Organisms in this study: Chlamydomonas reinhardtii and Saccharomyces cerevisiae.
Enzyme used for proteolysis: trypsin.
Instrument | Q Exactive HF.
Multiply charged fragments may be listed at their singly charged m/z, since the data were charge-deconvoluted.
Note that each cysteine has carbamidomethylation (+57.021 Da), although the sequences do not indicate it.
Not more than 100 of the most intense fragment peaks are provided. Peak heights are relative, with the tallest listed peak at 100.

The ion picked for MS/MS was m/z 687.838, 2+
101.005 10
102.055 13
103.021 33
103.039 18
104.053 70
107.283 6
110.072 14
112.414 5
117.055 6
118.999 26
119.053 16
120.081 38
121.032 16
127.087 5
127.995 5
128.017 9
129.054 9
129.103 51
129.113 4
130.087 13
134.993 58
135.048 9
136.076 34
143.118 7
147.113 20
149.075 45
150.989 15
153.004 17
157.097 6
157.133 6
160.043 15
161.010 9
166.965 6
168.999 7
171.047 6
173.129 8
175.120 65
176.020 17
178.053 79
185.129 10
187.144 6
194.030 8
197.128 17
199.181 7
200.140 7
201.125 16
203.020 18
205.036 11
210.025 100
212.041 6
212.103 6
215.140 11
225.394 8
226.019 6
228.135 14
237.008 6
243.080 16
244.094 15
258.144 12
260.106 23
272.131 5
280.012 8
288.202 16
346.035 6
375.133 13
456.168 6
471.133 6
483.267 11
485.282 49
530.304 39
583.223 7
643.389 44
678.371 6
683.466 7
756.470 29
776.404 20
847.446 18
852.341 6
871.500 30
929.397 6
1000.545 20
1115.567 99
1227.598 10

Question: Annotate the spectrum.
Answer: y1 (175.120); y2 (288.202); y4 (530.304); y5 (643.389); y6 (756.470); y7 (871.500); y8 (1000.545); y9 (1115.567); b2 (260.106); b3 (375.133); b2-NH3 (243.080); imm. E (102.055); imm. M (104.053); imm. R (129.113)

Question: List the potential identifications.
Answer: MQDEDLLNQIR, 0.99

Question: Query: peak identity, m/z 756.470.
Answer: The peak at m/z 756.470 is the ion y6, which here means the last 6 residues (LLNQIR), charge 1+.

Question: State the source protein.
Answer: Ribosome quality control complex subunit 1 (RQC1, Q05468, Saccharomyces cerevisiae), residues 694 to 704.

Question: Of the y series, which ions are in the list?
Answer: y1, y2, y4, y5, y6, y7, y8 and y9.